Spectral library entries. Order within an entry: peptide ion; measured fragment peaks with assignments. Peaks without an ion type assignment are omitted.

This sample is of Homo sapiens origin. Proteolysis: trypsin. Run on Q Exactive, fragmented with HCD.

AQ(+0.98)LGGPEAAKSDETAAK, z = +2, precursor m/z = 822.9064
129.102 35 y1-H2O
130.086 8 y1-NH3
147.113 13 y1
201.087 65 b2
218.150 31 y2
314.169 12 b3
519.279 10 y5
609.301 39 y12(2+)
637.814 38 y13(2+)
666.327 86 y14(2+)
721.334 32 y7
722.865 100 y15(2+)
849.431 36 y8
920.466 45 y9
991.503 32 y10
1217.598 14 y12
1274.622 17 y13
1331.639 38 y14
Estimated confidence: 0.98

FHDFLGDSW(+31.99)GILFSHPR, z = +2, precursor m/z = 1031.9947
110.071 23 immonium H
175.119 9 y1
253.093 16 internal HD
257.139 21 a2
272.172 40 y2
285.134 100 b2
382.151 13 b3-H2O
400.161 80 b3
409.230 13 y3
496.262 20 y4
513.245 9 internal HDFL
519.235 15 a4
547.229 33 b4
632.318 13 a5
643.331 20 y5
660.313 25 b5
717.336 6 b6
756.414 25 y6
832.357 12 b7
926.520 16 y8
958.456 16 y16(2+)
1022.985 6 p-H2O(2+)
1023.485 10 p-NH3(2+)
1127.562 16 y9-NH3
1144.588 8 y9
1231.621 46 y10
1307.570 8 b11
1346.647 16 y11
1386.650 6 y12-NH3
1403.670 82 y12
1420.652 6 b12
1516.753 31 y13
1663.822 25 y14
1778.849 32 y15
Estimated confidence: 0.90